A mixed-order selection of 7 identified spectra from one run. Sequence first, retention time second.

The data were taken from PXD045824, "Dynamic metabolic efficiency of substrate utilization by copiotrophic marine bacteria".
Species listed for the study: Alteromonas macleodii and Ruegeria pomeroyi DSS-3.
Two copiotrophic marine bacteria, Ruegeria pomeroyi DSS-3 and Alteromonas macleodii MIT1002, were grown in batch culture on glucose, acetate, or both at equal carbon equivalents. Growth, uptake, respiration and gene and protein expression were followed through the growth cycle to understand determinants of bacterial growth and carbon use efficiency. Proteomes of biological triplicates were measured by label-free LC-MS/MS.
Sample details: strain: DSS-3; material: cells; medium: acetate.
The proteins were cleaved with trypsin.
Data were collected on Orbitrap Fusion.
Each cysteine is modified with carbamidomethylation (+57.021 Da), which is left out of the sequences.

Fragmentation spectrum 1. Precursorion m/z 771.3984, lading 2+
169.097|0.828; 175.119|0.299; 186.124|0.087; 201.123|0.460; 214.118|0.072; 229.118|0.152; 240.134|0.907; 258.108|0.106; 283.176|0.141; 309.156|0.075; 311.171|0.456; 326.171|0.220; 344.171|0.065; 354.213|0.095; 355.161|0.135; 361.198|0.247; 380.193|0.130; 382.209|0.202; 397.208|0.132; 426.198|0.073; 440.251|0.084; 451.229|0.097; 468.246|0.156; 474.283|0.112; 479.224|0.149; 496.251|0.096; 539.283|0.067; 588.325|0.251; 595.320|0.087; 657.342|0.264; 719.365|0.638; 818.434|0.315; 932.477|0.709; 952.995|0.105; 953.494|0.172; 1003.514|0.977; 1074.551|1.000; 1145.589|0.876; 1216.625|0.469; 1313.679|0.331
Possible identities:
1. DLPAAAANVMNLWR [very strong]
Fragment matches:
- internal-PA, 169.097
- y1, 175.119
- internal-NV-CO, 186.124
- a2, 201.123
- internal-NV, 214.118
- b2, 229.118
- internal-PAA, 240.134
- internal-PAAA, 311.171
- b3, 326.171
- y2-NH3, 344.171
- y2, 361.198
- internal-PAAAA, 382.209
- b4, 397.208
- a5, 440.251
- b5, 468.246
- y3, 474.283
- internal-PAAAAN, 496.251
- b6, 539.283
- y4, 588.325
- y12(2+), 657.342
- y5, 719.365
- y6, 818.434
- y7, 932.477
- y8, 1003.514
- y9, 1074.551
- y10, 1145.589
- y11, 1216.625
- y12, 1313.679
Retention time: 129.0 min

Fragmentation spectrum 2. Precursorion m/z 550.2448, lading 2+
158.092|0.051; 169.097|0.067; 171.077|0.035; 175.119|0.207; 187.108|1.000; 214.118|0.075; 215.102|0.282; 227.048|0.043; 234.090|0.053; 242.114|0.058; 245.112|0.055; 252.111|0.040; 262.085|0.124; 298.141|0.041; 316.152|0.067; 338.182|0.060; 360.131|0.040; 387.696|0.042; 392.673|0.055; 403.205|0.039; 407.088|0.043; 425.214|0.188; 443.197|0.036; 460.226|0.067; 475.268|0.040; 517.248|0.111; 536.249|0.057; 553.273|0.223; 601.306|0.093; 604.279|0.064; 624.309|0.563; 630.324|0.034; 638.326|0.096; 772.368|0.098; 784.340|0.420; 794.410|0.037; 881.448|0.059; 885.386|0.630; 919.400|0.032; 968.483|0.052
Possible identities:
1. DVTCAQSYR [very strong]
Fragment matches:
- y1-NH3, 158.092
- y1, 175.119
- a2, 187.108
- b2, 215.102
- internal-TC-CO, 234.090
- internal-TC, 262.085
- b3-H2O, 298.141
- b3, 316.152
- y2, 338.182
- internal-CAQ, 360.131
- y6(2+), 392.673
- y3, 425.214
- y7(2+), 443.197
- y4-NH3, 536.249
- y4, 553.273
- y5, 624.309
- y6, 784.340
- y7, 885.386
Retention time: 41.8 min

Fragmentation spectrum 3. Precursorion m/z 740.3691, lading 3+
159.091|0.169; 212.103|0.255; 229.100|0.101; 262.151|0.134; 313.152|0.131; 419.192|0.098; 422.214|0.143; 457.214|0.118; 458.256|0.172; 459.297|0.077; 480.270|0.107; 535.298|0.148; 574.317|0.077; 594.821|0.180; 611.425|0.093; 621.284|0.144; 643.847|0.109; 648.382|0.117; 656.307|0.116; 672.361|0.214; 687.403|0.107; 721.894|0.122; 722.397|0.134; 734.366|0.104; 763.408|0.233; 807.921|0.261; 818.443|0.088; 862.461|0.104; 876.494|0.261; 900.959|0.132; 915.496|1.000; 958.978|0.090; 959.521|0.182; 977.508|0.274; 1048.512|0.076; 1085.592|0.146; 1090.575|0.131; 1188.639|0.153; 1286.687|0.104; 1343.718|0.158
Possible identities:
1. VGFDWGDVGPVLDKITEESR [very strong]
Fragment matches:
- immonium W, 159.091
- y2, 262.151
- b4, 419.192
- y5, 621.284
- y11(2+), 643.847
- y12(2+), 672.361
- y13(2+), 721.894
- y13(2+) isotope, 722.397
- y6, 734.366
- y15(2+), 807.921
- y7, 862.461
- y16(2+), 900.959
- y9, 1090.575
- y11, 1286.687
- y12, 1343.718
Apparently also in the isolation window: NGIHILDLTQTVPMLDQALK (3+), giving b4 422.214, b5 535.298, y5 574.317, b6 648.382, y6 687.403, b7 763.408, y7 818.443, b8 876.494, y8 915.496
Retention time: 132.7 min

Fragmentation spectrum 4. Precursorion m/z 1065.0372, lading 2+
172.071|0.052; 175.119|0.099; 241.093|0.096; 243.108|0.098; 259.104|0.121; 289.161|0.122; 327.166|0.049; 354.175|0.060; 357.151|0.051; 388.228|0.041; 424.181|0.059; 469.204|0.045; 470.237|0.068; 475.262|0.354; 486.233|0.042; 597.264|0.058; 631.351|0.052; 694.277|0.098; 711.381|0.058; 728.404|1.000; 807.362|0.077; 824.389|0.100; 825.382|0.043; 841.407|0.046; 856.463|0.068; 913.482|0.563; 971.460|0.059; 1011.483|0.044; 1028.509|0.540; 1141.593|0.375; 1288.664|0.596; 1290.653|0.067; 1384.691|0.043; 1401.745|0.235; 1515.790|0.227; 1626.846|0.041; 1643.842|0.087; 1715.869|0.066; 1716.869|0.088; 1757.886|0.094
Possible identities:
1. GNSLNQNLFIDGQPGVSVNR [very strong]
Fragment matches:
- b2, 172.071
- y1, 175.119
- b3-H2O, 241.093
- internal-NQ, 243.108
- b3, 259.104
- y2, 289.161
- b4-H2O, 354.175
- internal-NQN, 357.151
- y3, 388.228
- b5-NH3, 469.204
- internal-LNQN, 470.237
- y4, 475.262
- b5, 486.233
- b6-NH3, 597.264
- y6, 631.351
- y7-NH3, 711.381
- y7, 728.404
- b8-NH3, 824.389
- b8, 841.407
- y8, 856.463
- y9, 913.482
- b9-NH3, 971.460
- y10-NH3, 1011.483
- y10, 1028.509
- y11, 1141.593
- y12, 1288.664
- y13, 1401.745
- y14, 1515.790
- y15, 1643.842
- y16, 1757.886
Retention time: 93.1 min

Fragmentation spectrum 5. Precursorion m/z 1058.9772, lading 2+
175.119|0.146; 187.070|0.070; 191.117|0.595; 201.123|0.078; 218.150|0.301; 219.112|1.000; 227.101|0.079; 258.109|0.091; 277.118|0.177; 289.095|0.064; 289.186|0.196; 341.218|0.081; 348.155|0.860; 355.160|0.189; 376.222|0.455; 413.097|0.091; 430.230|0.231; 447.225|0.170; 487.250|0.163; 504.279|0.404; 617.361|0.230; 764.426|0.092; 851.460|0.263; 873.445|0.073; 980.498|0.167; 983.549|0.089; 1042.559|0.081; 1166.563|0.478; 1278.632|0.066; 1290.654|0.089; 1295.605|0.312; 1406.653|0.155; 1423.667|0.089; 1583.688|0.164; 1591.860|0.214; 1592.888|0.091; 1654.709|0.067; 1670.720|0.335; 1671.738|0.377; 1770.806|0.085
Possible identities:
1. AFEVSCQEGEESFLQSAAK [very strong]
Fragment matches:
- internal-EG, 187.070
- a2, 191.117
- y2-NH3, 201.123
- y2, 218.150
- b2, 219.112
- internal-QE, 258.109
- internal-FE, 277.118
- internal-CQ, 289.095
- y3, 289.186
- b3, 348.155
- y4, 376.222
- b4, 447.225
- y5-NH3, 487.250
- y5, 504.279
- y6, 617.361
- y7, 764.426
- y8, 851.460
- y9, 980.498
- y11, 1166.563
- y12, 1295.605
- y13-NH3, 1406.653
- y13, 1423.667
- y14, 1583.688
- y15, 1670.720
- y15 isotope, 1671.738
Retention time: 94.0 min

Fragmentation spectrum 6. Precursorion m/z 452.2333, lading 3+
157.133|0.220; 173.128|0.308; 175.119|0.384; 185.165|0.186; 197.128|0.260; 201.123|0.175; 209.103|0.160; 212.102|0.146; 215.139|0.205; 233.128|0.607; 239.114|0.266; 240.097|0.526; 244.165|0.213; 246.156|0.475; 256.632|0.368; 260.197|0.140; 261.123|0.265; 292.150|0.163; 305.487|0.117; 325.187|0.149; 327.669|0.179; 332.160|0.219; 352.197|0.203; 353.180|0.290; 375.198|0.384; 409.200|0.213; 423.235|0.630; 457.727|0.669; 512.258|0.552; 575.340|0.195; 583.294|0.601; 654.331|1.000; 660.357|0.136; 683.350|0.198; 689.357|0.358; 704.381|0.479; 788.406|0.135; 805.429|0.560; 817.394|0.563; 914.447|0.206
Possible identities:
1. QQLAPYAAHEAR [very strong]
Fragment matches:
- y1, 175.119
- internal-AH, 209.103
- internal-PY-CO, 233.128
- b2-H2O, 239.114
- b2-NH3, 240.097
- y2, 246.156
- y4(2+), 256.632
- internal-PY, 261.123
- y5(2+), 292.150
- y6(2+), 327.669
- internal-APY, 332.160
- b3-H2O, 352.197
- b3-NH3, 353.180
- y3, 375.198
- y7(2+), 409.200
- b4-H2O, 423.235
- y8(2+), 457.727
- y4, 512.258
- y5, 583.294
- y6, 654.331
- b6-H2O, 683.350
- y7, 817.394
- y8, 914.447
Retention time: 44.0 min

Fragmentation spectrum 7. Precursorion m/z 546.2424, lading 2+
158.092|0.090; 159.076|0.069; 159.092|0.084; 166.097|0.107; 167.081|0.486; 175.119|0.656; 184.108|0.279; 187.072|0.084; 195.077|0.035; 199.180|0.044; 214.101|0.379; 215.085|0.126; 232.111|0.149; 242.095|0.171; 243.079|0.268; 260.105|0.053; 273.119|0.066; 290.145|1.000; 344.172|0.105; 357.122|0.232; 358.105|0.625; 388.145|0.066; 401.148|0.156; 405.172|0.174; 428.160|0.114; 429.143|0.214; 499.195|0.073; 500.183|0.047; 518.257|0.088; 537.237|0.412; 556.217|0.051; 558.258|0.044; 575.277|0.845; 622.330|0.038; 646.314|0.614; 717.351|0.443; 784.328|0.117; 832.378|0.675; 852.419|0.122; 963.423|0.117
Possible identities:
1. QMDAAGLDDR [very strong]
Fragment matches:
- y1-NH3, 158.092
- internal-DA-CO, 159.076
- y1, 175.119
- internal-DA, 187.072
- a2, 232.111
- b2-H2O, 242.095
- b2-NH3, 243.079
- b2, 260.105
- y2-NH3, 273.119
- y2, 290.145
- b3-H2O, 357.122
- b3-NH3, 358.105
- y3-NH3, 388.145
- y3, 405.172
- b4-H2O, 428.160
- b4-NH3, 429.143
- b5-H2O, 499.195
- b5-NH3, 500.183
- y4, 518.257
- precursor-H2O(2+), 537.237
- b6-H2O, 556.217
- y5, 575.277
- y6, 646.314
- y7, 717.351
- b8-H2O, 784.328
- y8, 832.378
- y9, 963.423
Retention time: 49.3 min